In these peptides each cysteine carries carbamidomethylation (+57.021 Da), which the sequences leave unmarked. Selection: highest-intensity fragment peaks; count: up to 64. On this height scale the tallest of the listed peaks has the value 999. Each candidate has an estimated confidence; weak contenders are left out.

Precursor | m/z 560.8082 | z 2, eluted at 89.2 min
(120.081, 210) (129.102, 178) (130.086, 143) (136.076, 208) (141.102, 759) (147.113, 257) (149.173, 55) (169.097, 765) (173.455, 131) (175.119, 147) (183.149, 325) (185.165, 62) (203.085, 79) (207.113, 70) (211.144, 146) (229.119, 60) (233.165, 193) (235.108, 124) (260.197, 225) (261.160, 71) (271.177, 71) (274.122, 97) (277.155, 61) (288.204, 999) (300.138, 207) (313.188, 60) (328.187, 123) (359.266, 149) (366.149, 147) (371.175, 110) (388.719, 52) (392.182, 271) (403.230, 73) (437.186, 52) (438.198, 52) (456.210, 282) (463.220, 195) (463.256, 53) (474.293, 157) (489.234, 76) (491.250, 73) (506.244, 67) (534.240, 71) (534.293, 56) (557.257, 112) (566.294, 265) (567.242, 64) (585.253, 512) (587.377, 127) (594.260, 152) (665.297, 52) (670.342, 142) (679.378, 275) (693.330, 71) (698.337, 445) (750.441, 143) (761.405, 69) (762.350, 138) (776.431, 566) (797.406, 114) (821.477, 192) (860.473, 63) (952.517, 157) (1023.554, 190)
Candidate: PAMAYLDVIK [99%]
Matched intensity: 45%
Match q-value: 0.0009
Protein: Delta-aminolevulinic acid dehydratase (hemB, D5RD86)
Species: Fusobacterium nucleatum
Measured neutral mass: 1119.602 Da
Order not fixed by the main ion series: none
Marked peaks: 147.113 -> y1; 260.197 -> y2; 359.266 -> y3; 474.293 -> y4; 587.377 -> y5; 750.441 -> y6; 821.477 -> y7; 952.517 -> y8; 1023.554 -> y9; 169.097 -> b2; 300.138 -> b3; 371.175 -> b4; 534.240 -> b5; 762.350 -> b7; 129.102 -> y1-H2O; 130.086 -> y1-NH3; 141.102 -> a2; 506.244 -> a5; 274.122 -> int(AMA); 328.187 -> int(LDV); 366.149 -> int(MAY); 392.182 -> int(YLD); 437.186 -> int(AMAY); 463.220 -> int(AYLD); 491.250 -> int(YLDV); 136.076 -> immonium Y

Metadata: The material is from Fusobacterium nucleatum subsp. nucleatum ATCC 23726. Experimental condition: strain: ATCC 23726; material: cells; genome: NZ_CP028109.1. Proteins were subjected to digestion with trypsin. The measurements used Orbitrap Fusion as the mass spectrometer and HCD for fragmentation.